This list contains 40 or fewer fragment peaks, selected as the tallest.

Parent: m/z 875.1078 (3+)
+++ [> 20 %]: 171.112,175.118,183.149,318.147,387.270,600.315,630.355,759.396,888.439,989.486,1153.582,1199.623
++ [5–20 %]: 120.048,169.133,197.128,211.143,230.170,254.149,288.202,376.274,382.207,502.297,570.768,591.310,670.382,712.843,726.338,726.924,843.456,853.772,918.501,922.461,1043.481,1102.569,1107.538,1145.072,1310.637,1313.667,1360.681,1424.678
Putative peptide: LGM[+15.9949]PEEDRVPVANPLTEEQDVLR [0.99]
Modifications: oxidation on M3 | Monoisotopic mass: 2622.2959 Da | Error: +2.1 ppm | Intensity explained: 90% | Cleavages seen: 16 of 22 | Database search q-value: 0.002 | From protein: Phenylalanine--tRNA ligase beta subunit (pheT, A0ABX6NKZ4) | Protein positions: 534-556 | Species: Oceanidesulfovibrio marinus
Labelled peaks:
169.133	internal VP-CO
171.112	b2
175.118	y1
183.149	internal PL-CO
197.128	internal VP
211.143	internal PL
254.149	b3-CH4SO
288.202	y2
318.147	b3
382.207	internal PVAN
387.270	y3
502.297	y4
570.768	b10++
591.310	y10-H2O++
600.315	y10++
630.355	y5
712.843	b13++
726.338	internal PEEDRV
759.396	y6
853.772	p-CH4SO+++
888.439	y7
918.501	y16++
989.486	y8
1043.481	b9
1102.569	y9
1145.072	y20-NH3++
1153.582	y20++
1199.623	y10
1310.637	b12
1313.667	y11
1360.681	b13-CH4SO
1424.678	b13

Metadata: The biological source of the sample is Oceanidesulfovibrio marinus. Experimental condition: run type: fraction series; strain: CS1; material: cells. Proteolysis: trypsin. Setup: Q Exactive Plus, HCD.